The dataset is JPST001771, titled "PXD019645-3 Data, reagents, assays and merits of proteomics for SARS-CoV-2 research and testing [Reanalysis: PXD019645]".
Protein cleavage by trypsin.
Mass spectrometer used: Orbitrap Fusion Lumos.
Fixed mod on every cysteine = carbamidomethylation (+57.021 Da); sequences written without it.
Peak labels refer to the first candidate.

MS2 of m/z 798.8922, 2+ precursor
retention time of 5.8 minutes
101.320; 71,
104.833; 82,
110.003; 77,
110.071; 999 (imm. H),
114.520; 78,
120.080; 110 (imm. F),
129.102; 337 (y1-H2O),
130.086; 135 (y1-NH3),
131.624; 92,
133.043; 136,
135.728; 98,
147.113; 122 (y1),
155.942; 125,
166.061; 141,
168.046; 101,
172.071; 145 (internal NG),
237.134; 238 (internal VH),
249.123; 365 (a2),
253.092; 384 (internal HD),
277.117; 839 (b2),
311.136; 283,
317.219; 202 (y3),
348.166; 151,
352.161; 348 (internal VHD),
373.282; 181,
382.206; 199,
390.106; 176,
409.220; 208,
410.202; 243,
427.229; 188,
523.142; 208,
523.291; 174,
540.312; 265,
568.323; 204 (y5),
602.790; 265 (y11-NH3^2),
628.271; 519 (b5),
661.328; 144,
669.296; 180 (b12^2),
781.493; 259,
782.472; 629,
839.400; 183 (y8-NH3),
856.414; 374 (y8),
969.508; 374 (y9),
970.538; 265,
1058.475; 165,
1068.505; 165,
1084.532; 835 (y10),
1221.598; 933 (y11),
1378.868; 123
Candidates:
* FEVHDISSNHNGLK [99%]
Modified residues: none | Elemental formula: C69H105N21O23 | Theoretical neutral mass: 1595.7692 Da | Intensity explained: 62% | Backbone bonds with an ion: 9 of 13 | Neutral mass: 1595.770 Da | Stretches of unproven order: F1-E2, S7-N9, H10-N11